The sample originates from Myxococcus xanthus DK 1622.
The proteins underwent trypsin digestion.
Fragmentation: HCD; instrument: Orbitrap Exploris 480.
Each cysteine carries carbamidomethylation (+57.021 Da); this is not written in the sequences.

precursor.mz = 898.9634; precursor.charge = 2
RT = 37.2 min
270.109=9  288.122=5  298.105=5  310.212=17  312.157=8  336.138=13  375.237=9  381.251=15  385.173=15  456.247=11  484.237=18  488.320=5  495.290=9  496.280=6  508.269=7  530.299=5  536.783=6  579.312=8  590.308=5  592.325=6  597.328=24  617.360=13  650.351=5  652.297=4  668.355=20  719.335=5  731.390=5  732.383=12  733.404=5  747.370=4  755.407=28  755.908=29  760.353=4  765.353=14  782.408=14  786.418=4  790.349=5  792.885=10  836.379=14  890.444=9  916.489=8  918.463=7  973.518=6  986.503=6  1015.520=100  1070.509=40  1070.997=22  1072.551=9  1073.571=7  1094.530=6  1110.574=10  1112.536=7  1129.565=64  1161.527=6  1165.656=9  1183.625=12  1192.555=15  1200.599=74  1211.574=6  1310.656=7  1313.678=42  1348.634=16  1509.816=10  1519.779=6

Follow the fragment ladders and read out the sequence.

Precursor m/z 898.9634, charge 2+, neutral mass 1795.912 Da.

The y series is read from the C-terminus and starts from water plus a proton (19.018):
y 375.237: +356.219 = a gap (residues unknown)
y 488.320: +113.083 = L/I
y 617.360: +129.040 = E
y 732.383: +115.023 = D
y 918.463: +186.080 = W
y 1015.520: +97.057 = P
y 1129.565: +114.045 = N
y 1200.599: +71.034 = A
y 1313.678: +113.079 = L/I
y 1509.816: +196.138 = a gap, perhaps P + V
What remains between the final y ion and the whole peptide (MH+)? 287.10 = a gap (residues unknown)

For the b series, read from the N-terminus and start from a proton (1.007):
b 288.122: +287.115 = a gap, perhaps T + W
b 385.173: +97.051 = P
b 484.237: +99.064 = V
b 597.328: +113.091 = L/I
b 668.355: +71.027 = A
b 782.408: +114.053 = N

Putting the steps together: (287.115 Da)PVLANPWDEL(356.219 Da). This is not a full sequence. L = Leu or Ile.

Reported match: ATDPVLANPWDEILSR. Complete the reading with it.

- ATD: calculated 287.112, observed 287.115
- LSR: calculated 356.217, observed 356.219
Calculated mass 1795.910 Da; observed 1795.912 Da.

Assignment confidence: secure, 99%
Assignments:
375.24  y3
488.32  y4
617.36  y5
732.38  y6
918.46  y7
1015.52  y8
508.27  y8 2+
1129.57  y9
1200.60  y10
1313.68  y11
1509.82  y13
755.41  y13 2+
288.12  b3
385.17  b4
484.24  b5
597.33  b6
668.36  b7
782.41  b8
1112.54  y9-NH3
270.11  b3-H2O
579.31  b6-H2O
650.35  b7-H2O
456.25  a5
890.44  precursor-NH3 2+
310.21  internal-PVL
312.16  internal-DPV
381.25  internal-PVLA
495.29  internal-PVLAN
755.91  y13 2+ iso1